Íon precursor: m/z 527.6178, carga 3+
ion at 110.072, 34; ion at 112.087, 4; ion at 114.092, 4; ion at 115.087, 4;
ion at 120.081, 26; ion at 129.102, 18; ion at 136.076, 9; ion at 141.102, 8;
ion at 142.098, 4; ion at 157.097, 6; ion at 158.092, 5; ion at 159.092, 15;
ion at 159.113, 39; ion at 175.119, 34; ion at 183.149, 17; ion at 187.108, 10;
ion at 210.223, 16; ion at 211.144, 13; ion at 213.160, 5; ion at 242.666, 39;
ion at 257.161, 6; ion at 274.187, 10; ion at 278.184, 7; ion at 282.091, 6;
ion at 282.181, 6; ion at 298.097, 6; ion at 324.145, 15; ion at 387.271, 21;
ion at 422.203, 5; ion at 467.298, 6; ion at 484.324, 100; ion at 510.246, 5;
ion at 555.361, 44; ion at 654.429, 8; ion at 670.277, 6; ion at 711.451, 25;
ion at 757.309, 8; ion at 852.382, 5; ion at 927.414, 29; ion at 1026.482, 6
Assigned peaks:
- 175.119: y1
- 274.187: y2
- 387.271: y3
- 484.324: y4
- 242.666: y4++
- 555.361: y5
- 278.184: y5++
- 654.429: y6
- 711.451: y7
- 187.108: b2
- 510.246: b4
- 670.277: b5
- 757.309: b6
- 927.414: b8
- 1026.482: b9
- 158.092: y1-NH3
- 257.161: y2-NH3
- 467.298: y4-NH3
- 852.382: b7-H2O
- 159.113: a2
- 129.102: GV-CO internal
- 157.097: GV internal
- 183.149: PL-CO internal
- 211.144: PL internal
- 213.160: LV internal
- 282.181: APL internal
- 298.097: HC(+57.02) internal
- 324.145: WH internal
- 110.072: immonium H
- 112.087: immonium R-NH3
- 159.092: immonium W
Peptide call: SVWHC(+57.02)SLGVAPLVR (confident, 99%)
Chemical formula: C71H113N21O18S
Monoisotopic mass: 1579.8293 Da
Intensity explained: 87%
Backbone bonds with an ion: 11 of 13
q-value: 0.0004
Protein: RecBCD enzyme subunit RecB (recB, P08394)
Residues: 809-822
Taxon: Escherichia coli
Stretches of unproven order: S1-V2, W3-H4

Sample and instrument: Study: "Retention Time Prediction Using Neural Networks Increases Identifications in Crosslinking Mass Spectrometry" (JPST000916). The biological source of the sample is Escherichia coli. Sample conditions: strain: K-12 BW25113; material: cell lysate (soluble high molecular weight proteome); treatment: crosslinked with disuccinimidyl suberate; extract: SEC fractions pooled, SCX and hSAX fractionation; fraction: SCX 18, hSAX 10. Cleaved with trypsin. The instrument was Q Exactive.